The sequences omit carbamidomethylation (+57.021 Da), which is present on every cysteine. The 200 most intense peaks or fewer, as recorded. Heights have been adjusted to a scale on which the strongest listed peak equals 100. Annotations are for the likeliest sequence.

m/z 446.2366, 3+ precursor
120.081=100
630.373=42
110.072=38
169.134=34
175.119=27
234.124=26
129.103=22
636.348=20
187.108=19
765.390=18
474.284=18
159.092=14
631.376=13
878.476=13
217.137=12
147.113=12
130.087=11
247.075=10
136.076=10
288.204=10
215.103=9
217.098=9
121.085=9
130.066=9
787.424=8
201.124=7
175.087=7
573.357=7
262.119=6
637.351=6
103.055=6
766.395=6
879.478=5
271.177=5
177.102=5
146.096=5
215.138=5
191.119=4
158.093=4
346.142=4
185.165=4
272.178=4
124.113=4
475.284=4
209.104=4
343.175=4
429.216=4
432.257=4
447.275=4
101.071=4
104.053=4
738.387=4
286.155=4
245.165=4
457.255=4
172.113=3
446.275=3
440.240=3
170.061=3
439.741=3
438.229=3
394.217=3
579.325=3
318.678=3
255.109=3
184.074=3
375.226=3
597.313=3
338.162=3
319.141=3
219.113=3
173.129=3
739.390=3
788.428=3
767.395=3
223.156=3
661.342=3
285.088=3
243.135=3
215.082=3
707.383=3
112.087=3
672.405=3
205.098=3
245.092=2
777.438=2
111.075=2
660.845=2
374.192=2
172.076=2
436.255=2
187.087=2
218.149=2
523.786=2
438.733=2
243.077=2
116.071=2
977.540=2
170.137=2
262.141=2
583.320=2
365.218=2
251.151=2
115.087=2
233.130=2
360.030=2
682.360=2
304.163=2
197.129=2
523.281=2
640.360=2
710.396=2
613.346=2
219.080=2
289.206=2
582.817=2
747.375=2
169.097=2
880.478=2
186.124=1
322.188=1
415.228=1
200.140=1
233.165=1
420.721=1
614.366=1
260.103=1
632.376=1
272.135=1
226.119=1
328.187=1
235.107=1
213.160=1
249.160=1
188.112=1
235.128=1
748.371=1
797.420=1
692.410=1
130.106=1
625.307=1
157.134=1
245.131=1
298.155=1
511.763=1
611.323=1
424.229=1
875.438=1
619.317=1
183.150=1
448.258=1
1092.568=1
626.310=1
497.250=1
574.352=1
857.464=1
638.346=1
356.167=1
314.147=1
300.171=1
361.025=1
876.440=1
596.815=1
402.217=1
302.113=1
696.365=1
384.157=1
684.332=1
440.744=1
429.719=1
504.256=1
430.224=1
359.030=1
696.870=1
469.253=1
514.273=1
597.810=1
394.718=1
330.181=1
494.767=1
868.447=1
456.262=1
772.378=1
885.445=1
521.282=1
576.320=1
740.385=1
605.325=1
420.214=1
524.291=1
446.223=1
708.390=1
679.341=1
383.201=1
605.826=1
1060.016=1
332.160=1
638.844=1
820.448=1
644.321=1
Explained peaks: 175.119 y1 +R; 304.163 y2 +E; 432.257 y3 +K; 579.325 y4 +F; 636.348 y5 +G; 318.678 y5²⁺; 765.390 y6 +E; 383.201 y6²⁺; 878.476 y7 +L; 439.741 y7²⁺; 977.540 y8 +V; 1092.568 y9 +D; 245.131 b2 +LM; 158.093 y1-NH3; 286.155 y2-H2O; 415.228 y3-NH3; 619.317 y5-NH3; 747.375 y6-H2O; 374.192 y6-H2O²⁺; 217.137 a2; 328.187 int(DVL); 346.142 int(MDV); 104.053 immonium M; 112.087 immonium R-NH3; 120.081 immonium F; 121.085 immonium F 13C; 440.240 y7²⁺ 13C; 440.744 y7²⁺ 13C2; 637.351 y5 13C; 766.395 y6 13C; 767.395 y6 13C2; 879.478 y7 13C; 880.478 y7 13C2
Peptide: LMDVLEGFKER
Confidence: 99%
Molecular formula: C59H97N15O18S
Calculated monoisotopic mass: 1335.6857 Da
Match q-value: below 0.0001
Protein's organism: Neurospora crassa
Precursor neutral mass: 1335.688 Da

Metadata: Origin (species): Neurospora crassa. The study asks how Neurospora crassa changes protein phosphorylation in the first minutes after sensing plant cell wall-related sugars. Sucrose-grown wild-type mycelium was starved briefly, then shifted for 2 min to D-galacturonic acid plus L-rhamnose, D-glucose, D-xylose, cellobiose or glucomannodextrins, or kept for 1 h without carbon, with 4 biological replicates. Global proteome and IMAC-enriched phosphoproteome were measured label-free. Sample conditions: strain: FGSC 2489; genotype: wild type; medium: Vogel's salts, pre-grown on 2% sucrose; treatment: D-galacturonic acid + L-rhamnose; dose: 1 mM each; time: 2 minute. Protease used: trypsin. The measurements were made on Q Exactive.